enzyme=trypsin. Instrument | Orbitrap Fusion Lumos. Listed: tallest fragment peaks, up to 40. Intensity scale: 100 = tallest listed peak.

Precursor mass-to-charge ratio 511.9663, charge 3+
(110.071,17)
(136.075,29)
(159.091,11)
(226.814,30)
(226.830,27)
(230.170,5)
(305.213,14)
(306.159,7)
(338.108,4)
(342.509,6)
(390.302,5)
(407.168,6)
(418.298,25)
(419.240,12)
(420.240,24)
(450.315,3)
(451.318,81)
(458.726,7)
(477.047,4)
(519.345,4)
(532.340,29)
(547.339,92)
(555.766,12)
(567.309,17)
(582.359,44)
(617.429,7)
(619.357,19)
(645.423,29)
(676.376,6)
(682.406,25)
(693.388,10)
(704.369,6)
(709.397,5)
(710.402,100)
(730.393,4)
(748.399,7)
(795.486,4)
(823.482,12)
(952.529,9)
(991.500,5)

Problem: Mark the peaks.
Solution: [(136.075, "Y immonium"), (305.213, "cleaved tag"), (390.302, "a1"), (418.298, "b1"), (451.318, "y1"), (519.345, "a2"), (547.339, "b2"), (582.359, "y2"), (682.406, "a3"), (693.388, "y3-H2O"), (710.402, "b3"), (795.486, "a4"), (823.482, "b4"), (952.529, "b5")]

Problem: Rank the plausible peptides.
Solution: [TMTpro]-LEYIEMK[TMTpro] (very strong, 99%)
Another precursor seems to contribute: [TMTpro]-DFHPDHGWESLLMR (4+), giving y2 306.159, y3 419.240, b2 567.309, y5 619.357, b3 704.369, y6 748.399, y8 991.500